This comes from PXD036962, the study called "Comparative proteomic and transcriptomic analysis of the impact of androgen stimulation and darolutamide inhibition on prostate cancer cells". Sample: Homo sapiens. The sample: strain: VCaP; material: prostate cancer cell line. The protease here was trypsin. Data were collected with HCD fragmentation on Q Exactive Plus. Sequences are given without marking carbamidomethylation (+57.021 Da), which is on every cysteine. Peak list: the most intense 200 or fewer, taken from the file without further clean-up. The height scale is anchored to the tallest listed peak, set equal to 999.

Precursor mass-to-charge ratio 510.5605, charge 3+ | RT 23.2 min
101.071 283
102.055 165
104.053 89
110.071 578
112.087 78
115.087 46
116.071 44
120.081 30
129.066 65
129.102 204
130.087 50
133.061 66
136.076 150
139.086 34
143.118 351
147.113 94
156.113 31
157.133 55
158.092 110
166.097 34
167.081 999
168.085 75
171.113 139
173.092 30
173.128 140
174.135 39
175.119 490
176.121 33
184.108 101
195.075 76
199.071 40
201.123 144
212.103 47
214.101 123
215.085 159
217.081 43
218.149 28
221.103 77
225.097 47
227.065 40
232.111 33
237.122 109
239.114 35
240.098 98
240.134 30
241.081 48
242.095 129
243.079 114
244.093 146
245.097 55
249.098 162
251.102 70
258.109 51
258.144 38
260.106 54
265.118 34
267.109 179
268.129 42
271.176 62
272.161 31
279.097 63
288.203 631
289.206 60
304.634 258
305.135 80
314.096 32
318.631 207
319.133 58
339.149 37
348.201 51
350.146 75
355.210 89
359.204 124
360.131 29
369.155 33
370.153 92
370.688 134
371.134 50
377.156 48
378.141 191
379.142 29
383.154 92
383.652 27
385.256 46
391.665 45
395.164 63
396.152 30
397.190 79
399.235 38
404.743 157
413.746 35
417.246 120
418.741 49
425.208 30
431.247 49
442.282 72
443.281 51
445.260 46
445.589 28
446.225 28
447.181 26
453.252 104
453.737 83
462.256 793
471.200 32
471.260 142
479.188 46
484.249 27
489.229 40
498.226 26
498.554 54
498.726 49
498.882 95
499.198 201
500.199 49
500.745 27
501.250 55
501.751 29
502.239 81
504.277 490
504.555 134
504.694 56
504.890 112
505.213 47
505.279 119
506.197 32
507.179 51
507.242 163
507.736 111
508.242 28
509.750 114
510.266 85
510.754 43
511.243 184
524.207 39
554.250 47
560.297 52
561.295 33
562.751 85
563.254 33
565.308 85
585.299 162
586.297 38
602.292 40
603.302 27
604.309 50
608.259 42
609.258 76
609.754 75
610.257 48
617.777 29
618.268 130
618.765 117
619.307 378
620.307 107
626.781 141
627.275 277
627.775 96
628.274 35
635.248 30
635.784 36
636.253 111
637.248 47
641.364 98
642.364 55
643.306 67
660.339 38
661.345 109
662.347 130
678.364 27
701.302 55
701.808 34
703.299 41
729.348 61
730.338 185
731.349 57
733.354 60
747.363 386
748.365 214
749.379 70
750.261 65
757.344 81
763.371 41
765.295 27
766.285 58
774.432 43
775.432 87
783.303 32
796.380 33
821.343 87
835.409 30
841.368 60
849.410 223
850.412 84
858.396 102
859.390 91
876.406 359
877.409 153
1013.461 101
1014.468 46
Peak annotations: 175.119 = y1 +R, 288.203 = y2 +L, 417.246 = y3 +E, 504.277 = y4 +S, 619.307 = y5 +D, 747.363 = y6 +Q, 876.406 = y7 +E, 1013.461 = y8 +H, 635.784 = y10++ +QE, 701.302 = y11++ +M, 260.106 = b2 +QM, 783.303 = b6, 158.092 = y1-NH3, 271.176 = y2-NH3, 399.235 = y3-H2O, 729.348 = y6-H2O, 730.338 = y6-NH3, 858.396 = y7-H2O, 498.226 = y8-H2O++, 498.726 = y8-NH3++, 562.751 = y9-H2O++, 626.781 = y10-H2O++, 627.275 = y10-NH3++, 242.095 = b2-H2O, 243.079 = b2-NH3, 370.153 = b3-H2O, 371.134 = b3-NH3, 499.198 = b4-H2O, 636.253 = b5-H2O, 318.631 = b5-H2O++, 765.295 = b6-H2O, 766.285 = b6-NH3, 383.154 = b6-H2O++, 447.181 = b7-H2O++, 504.694 = b8-H2O++, 101.071 = a1, 232.111 = a2, 504.555 = precursor-H2O+++, 199.071 = int(SE-H2O), 217.081 = int(SE), 239.114 = int(EH-CO), 240.098 = int(QE-H2O), 244.093 = int(QD), 249.098 = int(EH-H2O), 258.109 = int(QE), 267.109 = int(EH), 377.156 = int(QEH-H2O), 378.141 = int(EHE-H2O), 395.164 = int(QEH), 396.152 = int(EHE), 524.207 = int(QEHE), 102.055 = imm(E), 104.053 = imm(M), 110.071 = imm(H), 112.087 = imm(R-NH3), 176.121 = y1 M+1, 245.097 = int(QD) M+1, 289.206 = y2 M+1, 319.133 = b5-H2O++ M+1, 379.142 = int(EHE-H2O) M+1, 383.652 = b6-H2O++ M+1, 500.199 = b4-H2O M+1, 504.890 = precursor-H2O+++ M+1, 563.254 = y9-H2O++ M+1, 620.307 = y5 M+1, 627.775 = y10-NH3++ M+1, 628.274 = y10-NH3++ M+2, 701.808 = y11++ M+1, 748.365 = y6 M+1, 877.409 = y7 M+1, 1014.468 = y8 M+1
Interpretation: QMQEHEQDSELR 0.99
Modifications: none; Molecular formula: C60H96N20O25S; Share of listed intensity explained: 45%; Cleavages seen: 10 of 11; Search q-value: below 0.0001